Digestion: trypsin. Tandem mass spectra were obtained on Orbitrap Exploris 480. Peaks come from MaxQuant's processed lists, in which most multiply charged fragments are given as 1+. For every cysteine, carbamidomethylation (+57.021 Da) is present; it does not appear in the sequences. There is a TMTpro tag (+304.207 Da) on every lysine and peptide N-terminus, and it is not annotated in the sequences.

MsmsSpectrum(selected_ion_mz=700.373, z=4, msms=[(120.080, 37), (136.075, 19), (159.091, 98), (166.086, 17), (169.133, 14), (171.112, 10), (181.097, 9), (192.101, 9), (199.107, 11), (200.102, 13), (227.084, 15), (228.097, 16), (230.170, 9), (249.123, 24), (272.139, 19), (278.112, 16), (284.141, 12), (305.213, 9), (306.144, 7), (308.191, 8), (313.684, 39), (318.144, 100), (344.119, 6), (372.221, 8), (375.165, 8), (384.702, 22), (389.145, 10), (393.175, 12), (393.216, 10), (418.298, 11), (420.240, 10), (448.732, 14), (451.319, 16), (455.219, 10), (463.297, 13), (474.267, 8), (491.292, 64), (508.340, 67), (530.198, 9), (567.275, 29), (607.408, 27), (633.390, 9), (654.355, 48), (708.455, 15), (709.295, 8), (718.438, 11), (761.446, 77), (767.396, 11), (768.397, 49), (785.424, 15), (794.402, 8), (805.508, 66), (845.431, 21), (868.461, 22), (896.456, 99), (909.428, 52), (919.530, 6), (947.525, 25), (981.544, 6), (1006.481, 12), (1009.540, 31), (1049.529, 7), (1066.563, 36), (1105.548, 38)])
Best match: DM[Oxidation]INDPVWNNDVFLPTVGK
P(correct): 99%
Mods: oxidation on M2 | Molecular formula: C114[13C]14H198N26[15N]4O37S | Calculated mass: 2797.4606 Da | Matched intensity: 34% | Cleavages seen: 11 of 18 | Measured neutral mass: 2797.463 Da
Explained peaks:
120.080 imm F
159.091 imm W
305.213 cleaved tag
344.119 int(NND)
375.165 int(M[Oxidation]IN)
420.240 b1
451.319 y1
508.340 y2
530.198 int(WNND)
567.275 b2
607.408 y3
708.455 y4
794.402 b4
805.508 y5
845.431 b5-CH4SO
909.428 b5
1006.481 b6
1105.548 b7